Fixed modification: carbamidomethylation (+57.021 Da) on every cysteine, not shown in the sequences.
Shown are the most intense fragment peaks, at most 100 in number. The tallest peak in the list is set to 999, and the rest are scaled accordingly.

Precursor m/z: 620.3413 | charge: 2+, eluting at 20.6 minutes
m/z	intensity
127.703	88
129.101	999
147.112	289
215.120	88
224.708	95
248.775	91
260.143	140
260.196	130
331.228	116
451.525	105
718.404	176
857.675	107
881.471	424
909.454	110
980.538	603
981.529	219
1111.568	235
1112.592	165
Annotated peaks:
| m/z | ion |
|---|---|
| 129.101 | y1-H2O+ |
| 147.112 | y1+ |
| 260.143 | b2+ |
| 260.196 | y2+ |
| 331.228 | y3+ |
| 718.404 | y8+ |
| 881.471 | y9+ |
| 909.454 | b9+ |
| 980.538 | y10+ |
| 1111.568 | y11+ |
Candidates, best first:
1. KMVYASSAAAIK 99%
Modifications: none | Molecular formula: C55H94N14O16S | Monoisotopic mass: 1238.6693 Da | Protein match: Actin-depolymerizing factor 1, isoforms a/b (F53E2.2, Q07750) | Taxon: Caenorhabditis elegans | Observed mass: 1238.668 Da | Order taken from the database: A5-A9

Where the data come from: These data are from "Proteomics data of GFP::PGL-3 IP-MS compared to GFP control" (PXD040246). Sample source (organism): Caenorhabditis elegans. Experimental condition: material: embryos; treatment: heat stress (26 °C); extract: GFP-Trap immunoprecipitation. The digest was prepared with trypsin. Tandem mass spectra were obtained on Orbitrap Exploris 480 by means of HCD fragmentation.